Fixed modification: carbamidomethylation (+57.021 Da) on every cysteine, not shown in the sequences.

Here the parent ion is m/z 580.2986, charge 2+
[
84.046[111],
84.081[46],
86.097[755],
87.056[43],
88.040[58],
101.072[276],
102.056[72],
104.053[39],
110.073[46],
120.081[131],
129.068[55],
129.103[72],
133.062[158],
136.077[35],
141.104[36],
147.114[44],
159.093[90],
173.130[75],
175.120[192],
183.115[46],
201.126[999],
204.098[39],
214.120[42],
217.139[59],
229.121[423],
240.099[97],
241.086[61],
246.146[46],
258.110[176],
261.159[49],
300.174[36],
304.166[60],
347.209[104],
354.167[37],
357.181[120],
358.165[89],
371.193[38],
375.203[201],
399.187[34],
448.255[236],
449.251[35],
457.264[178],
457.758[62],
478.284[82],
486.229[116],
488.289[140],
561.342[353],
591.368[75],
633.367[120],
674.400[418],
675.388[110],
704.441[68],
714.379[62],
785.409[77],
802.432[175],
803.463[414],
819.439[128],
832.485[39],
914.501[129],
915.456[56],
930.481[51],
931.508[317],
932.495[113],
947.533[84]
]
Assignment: DLEQWIAER
Match confidence: firm, 99%
Modified residues: none
Chemical formula: C51H78N14O17
Mass error: +13.5 ppm
Intensity explained: 44%
Protein: Spectrin beta chain, non-erythrocytic 1 (SPTBN1, Q01082)
Protein's organism: Homo sapiens
Precursor neutral mass: 1158.583 Da
Termini: one end was not made by the enzyme
Order not shown by the fragments: D1-L2
Fragment annotation:
[
84.046[111] (imm. E-H2O),
84.081[46] (?),
86.097[755] (imm. L/I),
87.056[43] (?),
88.040[58] (a(1)),
101.072[276] (imm. Q),
102.056[72] (imm. E),
104.053[39] (?),
110.073[46] (?),
120.081[131] (?),
129.068[55] (?),
129.103[72] (?),
133.062[158] (?),
136.077[35] (?),
141.104[36] (?),
147.114[44] (?),
159.093[90] (imm. W),
173.130[75] (?),
175.120[192] (y(1)),
183.115[46] (?),
201.126[999] (a(2)),
204.098[39] (?),
214.120[42] (?),
217.139[59] (?),
229.121[423] (b(2)),
240.099[97] (?),
241.086[61] (?),
246.146[46] (?),
258.110[176] (?),
261.159[49] (?),
300.174[36] (?),
304.166[60] (y(2)),
347.209[104] (?),
354.167[37] (?),
357.181[120] (?),
358.165[89] (b(3)),
371.193[38] (?),
375.203[201] (y(3)),
399.187[34] (?),
448.255[236] (?),
449.251[35] (?),
457.264[178] (?),
457.758[62] (?),
478.284[82] (?),
486.229[116] (b(4)),
488.289[140] (y(4)),
561.342[353] (?),
591.368[75] (?),
633.367[120] (?),
674.400[418] (?),
675.388[110] (?),
704.441[68] (?),
714.379[62] (?),
785.409[77] (y(6)-NH3),
802.432[175] (y(6)),
803.463[414] (?),
819.439[128] (?),
832.485[39] (?),
914.501[129] (?),
915.456[56] (?),
930.481[51] (?),
931.508[317] (?),
932.495[113] (?),
947.533[84] (?)
]

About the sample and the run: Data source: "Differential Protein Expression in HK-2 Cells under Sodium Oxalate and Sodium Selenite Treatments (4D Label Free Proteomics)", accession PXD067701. Species of origin: Homo sapiens. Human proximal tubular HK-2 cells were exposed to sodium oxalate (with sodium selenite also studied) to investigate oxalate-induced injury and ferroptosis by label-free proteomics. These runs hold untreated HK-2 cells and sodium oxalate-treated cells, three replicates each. Experimental condition: strain: HK-2; material: cells. Peptides were generated by digestion with trypsin. These are HCD spectra acquired on Q Exactive.